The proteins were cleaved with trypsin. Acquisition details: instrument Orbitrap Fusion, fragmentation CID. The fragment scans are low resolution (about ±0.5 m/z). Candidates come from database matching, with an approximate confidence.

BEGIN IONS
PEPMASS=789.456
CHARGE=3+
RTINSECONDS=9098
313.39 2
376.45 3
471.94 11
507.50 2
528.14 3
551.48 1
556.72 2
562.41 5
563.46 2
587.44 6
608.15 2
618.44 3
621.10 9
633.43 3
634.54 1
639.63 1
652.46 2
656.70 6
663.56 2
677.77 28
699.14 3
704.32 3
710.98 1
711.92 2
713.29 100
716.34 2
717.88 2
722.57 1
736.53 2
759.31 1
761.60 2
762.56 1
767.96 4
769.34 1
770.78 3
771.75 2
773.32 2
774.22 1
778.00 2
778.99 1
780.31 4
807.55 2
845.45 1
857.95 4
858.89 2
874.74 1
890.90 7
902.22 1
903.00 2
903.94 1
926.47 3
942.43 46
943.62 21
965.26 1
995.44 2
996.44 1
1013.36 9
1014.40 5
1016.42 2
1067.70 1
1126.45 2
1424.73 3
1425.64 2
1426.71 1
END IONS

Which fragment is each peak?
y9++ 507.50, b7++ 528.14, y5 587.44, b3 618.44, b9++ 621.10, y12++ 656.70, b10++ 677.77, y13++ or b11++ 713.29, b14++ 890.90, y8 942.43, y8 M+1 943.62, y9 1013.36, y9 M+1 1014.40, y10 1126.45, b11 1424.73

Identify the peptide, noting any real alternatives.
FLK(tmt)PLLIGELAPEEPSLDR
Estimated probability: 0.99

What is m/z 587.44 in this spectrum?
m/z 587.44 corresponds to y5, i.e. the last 5 residues (PSLDR), charge 1+.

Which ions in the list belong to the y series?
y5, y8, y9, y10 and y12.

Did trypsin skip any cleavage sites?
No, none.